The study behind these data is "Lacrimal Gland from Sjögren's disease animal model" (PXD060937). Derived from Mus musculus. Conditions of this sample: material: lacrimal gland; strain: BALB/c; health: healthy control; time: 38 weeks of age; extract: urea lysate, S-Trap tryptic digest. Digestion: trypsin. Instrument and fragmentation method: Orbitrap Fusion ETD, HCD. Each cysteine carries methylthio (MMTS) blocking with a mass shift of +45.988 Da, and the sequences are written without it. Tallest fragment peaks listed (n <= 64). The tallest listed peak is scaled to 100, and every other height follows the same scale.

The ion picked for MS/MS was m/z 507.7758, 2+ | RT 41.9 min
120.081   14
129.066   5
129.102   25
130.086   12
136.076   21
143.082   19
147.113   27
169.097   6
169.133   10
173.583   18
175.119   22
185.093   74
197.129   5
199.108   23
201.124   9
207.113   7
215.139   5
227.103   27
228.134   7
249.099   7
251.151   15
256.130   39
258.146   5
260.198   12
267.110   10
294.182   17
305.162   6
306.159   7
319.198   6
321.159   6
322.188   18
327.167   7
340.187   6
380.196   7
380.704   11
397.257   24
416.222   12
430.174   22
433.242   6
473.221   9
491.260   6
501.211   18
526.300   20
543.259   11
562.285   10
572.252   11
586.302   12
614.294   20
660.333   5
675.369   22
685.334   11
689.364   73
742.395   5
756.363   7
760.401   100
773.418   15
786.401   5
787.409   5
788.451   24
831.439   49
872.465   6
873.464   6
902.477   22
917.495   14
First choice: PEILENTAK
Match probability: 99%
Modified residues: none; Mass error: -2.2 ppm; Share of listed intensity explained: 20%; Cleavages seen: 7 of 8; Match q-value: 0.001; Protein: ABPA3 (Scgb1b3, J3QJY4); Observed mass: 1013.537 Da; Cleavage: one end was not made by the enzyme
Matched peaks: 147.113 y1, 319.198 y3, 433.242 y4, 562.285 y5, 675.369 y6, 788.451 y7, 917.495 y8, 227.103 b2, 340.187 b3, 129.102 y1-H2O, 130.086 y1-NH3, 201.124 y2-NH3, 199.108 a2